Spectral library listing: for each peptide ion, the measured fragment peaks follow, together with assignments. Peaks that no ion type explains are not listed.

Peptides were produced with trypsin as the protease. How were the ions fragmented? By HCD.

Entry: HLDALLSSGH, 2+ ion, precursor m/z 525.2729
110.0714 <100> <imm H>
138.0663 <4> <y1-H2O>
147.0768 <1> <internal SS-CO>
156.0769 <47> <y1>
157.0609 <2> <internal SS-H2O>
159.0769 <1> <internal DA-CO>
173.1287 <1> <internal LS-CO>
175.0715 <1> <internal SS>
183.1132 <1> <internal LS-H2O>
187.0719 <1> <internal DA>
195.0881 <4> <y2-H2O>
201.1237 <2> <internal LS>
213.0985 <17> <y2>
223.1557 <35> <a2>
227.1759 <1> <internal LL>
229.1186 <1> <internal LD>
251.1505 <25> <b2>
300.1306 <10> <y3>
300.1555 <10> <internal LDA>
348.1671 <6> <b3-H2O>
366.1776 <5> <b3>
369.1517 <2> <y4-H2O>
385.2451 <1> <internal ALLS>
387.1626 <17> <y4>
413.2395 <4> <internal LDAL>
437.2150 <7> <b4>
500.2461 <7> <y5>
516.2677 <2> <precursor-H2O²⁺>
522.3043 <4> <a5>
550.2991 <11> <b5>
613.3297 <4> <y6>
635.3892 <1> <a6>
663.3834 <4> <b6>
684.3690 <4> <y7>
732.4076 <1> <b7-H2O>
750.4157 <1> <b7>
781.3846 <2> <y8-H2O>
799.3956 <12> <y8>
876.4604 <2> <b9-H2O>
894.4695 <2> <b9>
912.4791 <7> <y9>
Certainty: 0.99

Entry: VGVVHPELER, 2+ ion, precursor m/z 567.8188
110.0714 <28> <imm H>
129.1026 <6> <a2>
157.0977 <4> <b2>
175.1195 <11> <y1>
209.1403 <3> <internal VH-CO>
237.1351 <7> <internal VH>
256.1661 <19> <b3>
322.1745 <5> <y5²⁺>
327.2394 <4> <a4>
336.2040 <4> <internal VVH>
340.1882 <2> <internal PEL>
355.2357 <2> <b4>
381.6985 <6> <y6-H2O²⁺>
390.7041 <22> <y6²⁺>
393.2258 <8> <internal GVVH>
417.2459 <5> <y3>
440.2380 <4> <y7²⁺>
464.2971 <7> <a5>
489.7735 <2> <y8²⁺>
492.2909 <7> <b5>
518.2837 <13> <y9²⁺>
546.2864 <2> <y4>
626.3156 <2> <y5-NH3>
643.3418 <100> <y5>
780.4010 <39> <y6>
879.4698 <13> <y7>
978.5342 <2> <y8>
1035.5583 <5> <y9>
Certainty: 0.99

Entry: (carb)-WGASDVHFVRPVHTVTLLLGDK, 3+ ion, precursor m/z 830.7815
101.0709 <15> <internal GA-CO>
110.0714 <100> <imm H>
120.0808 <75> <imm F>
129.0660 <14> <internal GA>
129.1024 <68> <y1-H2O>
130.0863 <38> <y1-NH3>
143.1179 <11> <internal LG-CO>
147.1129 <61> <y1>
159.0919 <100> <imm W>
171.1129 <9> <internal LG>
173.1286 <13> <internal TV-CO>
187.1441 <8> <internal TL-CO>
201.1237 <16> <internal TV>
202.0978 <31> <a1>
215.1393 <12> <internal TL>
230.0926 <14> <b1>
237.1357 <10> <internal VH>
262.1400 <21> <y2>
287.1143 <42> <b2>
319.1614 <48> <y3>
331.1251 <10> <internal GASD>
358.1521 <11> <b3>
432.2465 <37> <y4>
545.3295 <17> <y5>
658.4134 <8> <y6>
711.7332 <12> <y19³⁺>
724.9337 <15> <y13²⁺>
735.4129 <12> <y20³⁺>
754.4184 <38> <y21³⁺>
759.4625 <16> <y7>
774.4680 <22> <y14²⁺>
825.1045 <18> <precursor-NH3³⁺>
848.0019 <54> <y15²⁺>
858.5223 <9> <y8>
908.4462 <10> <b16-NH3²⁺>
916.5312 <63> <y16²⁺>
959.5836 <15> <y9>
966.0659 <30> <y17²⁺>
1023.5815 <17> <y18²⁺>
1067.0961 <41> <y19²⁺>
1102.6138 <16> <y20²⁺>
1122.1194 <10> <y21-H2O²⁺>
1131.1251 <68> <y21²⁺>
1292.7598 <10> <y12>
Certainty: 0.85

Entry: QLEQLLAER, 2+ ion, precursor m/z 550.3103
101.0710 <36> <a1>
102.0551 <43> <imm E>
112.0870 <6> <imm R-NH3>
158.0928 <12> <y1-NH3>
175.1192 <71> <y1>
214.1551 <39> <a2>
224.1398 <26> <b2-H2O>
225.1242 <14> <b2-NH3>
242.1500 <13> <b2>
287.1359 <8> <y2-NH3>
304.1618 <13> <y2>
353.1819 <18> <b3-H2O>
354.1664 <11> <b3-NH3>
356.2121 <6> <y6-H2O²⁺>
358.1710 <7> <y3-NH3>
371.1926 <16> <b3>
375.1991 <54> <y3>
471.2559 <9> <y4-NH3>
481.2426 <9> <b4-H2O>
482.2249 <13> <b4-NH3>
488.2835 <66> <y4>
541.3058 <44> <precursor-H2O²⁺>
594.3300 <6> <b5-H2O>
601.3677 <51> <y5>
712.3993 <17> <y6-NH3>
729.4261 <48> <y6>
840.4576 <10> <y7-H2O>
858.4688 <100> <y7>
971.5507 <14> <y8>
Certainty: 0.99